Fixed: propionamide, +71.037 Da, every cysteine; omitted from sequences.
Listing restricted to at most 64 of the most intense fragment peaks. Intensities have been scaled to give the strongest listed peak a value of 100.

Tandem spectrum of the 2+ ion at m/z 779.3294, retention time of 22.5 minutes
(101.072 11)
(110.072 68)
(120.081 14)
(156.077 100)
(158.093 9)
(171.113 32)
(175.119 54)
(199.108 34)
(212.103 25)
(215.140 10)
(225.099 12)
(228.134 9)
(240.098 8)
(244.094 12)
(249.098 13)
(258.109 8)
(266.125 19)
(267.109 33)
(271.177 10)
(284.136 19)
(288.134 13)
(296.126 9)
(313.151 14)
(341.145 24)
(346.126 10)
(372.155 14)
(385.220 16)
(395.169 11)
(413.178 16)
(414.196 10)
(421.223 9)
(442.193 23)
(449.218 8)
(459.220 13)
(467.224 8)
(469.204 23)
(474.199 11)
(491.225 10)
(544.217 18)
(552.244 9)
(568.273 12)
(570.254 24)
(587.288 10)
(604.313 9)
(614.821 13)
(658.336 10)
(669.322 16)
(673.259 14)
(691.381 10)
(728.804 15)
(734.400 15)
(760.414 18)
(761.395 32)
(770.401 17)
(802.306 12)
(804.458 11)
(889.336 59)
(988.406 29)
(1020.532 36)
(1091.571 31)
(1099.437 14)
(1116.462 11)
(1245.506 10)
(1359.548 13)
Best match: TPNEQVSEEMEQH (confidence 0.99)
Molecular formula: C62H96N18O27S | Calculated mass: 1556.6413 Da | Precursor error: +1.9 ppm | Matched intensity: 65% | Specificity: one end was not made by the enzyme
Annotated peaks: 101.072 -> immonium Q, 110.072 -> immonium H, 156.077 -> y1, 171.113 -> a2, 199.108 -> b2, 212.103 -> internal PN, 228.134 -> internal QV, 240.098 -> internal EQ-H2O, 244.094 -> internal NE, 258.109 -> internal EQ, 266.125 -> y2-H2O, 267.109 -> y2-NH3, 284.136 -> y2, 296.126 -> b3-NH3, 313.151 -> b3, 341.145 -> internal PNE, 346.126 -> internal SEE, 372.155 -> internal NEQ, 395.169 -> y3-H2O, 413.178 -> y3, 414.196 -> a4, 442.193 -> b4, 469.204 -> internal PNEQ, 544.217 -> y4, 552.244 -> b5-H2O, 568.273 -> internal PNEQV, 570.254 -> b5, 669.322 -> b6, 673.259 -> y5, 728.804 -> y12++, 802.306 -> y6, 889.336 -> y7, 988.406 -> y8, 1099.437 -> y9-NH3, 1116.462 -> y9, 1245.506 -> y10, 1359.548 -> y11

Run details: The digest was prepared with trypsin. Spectra were acquired on Q Exactive.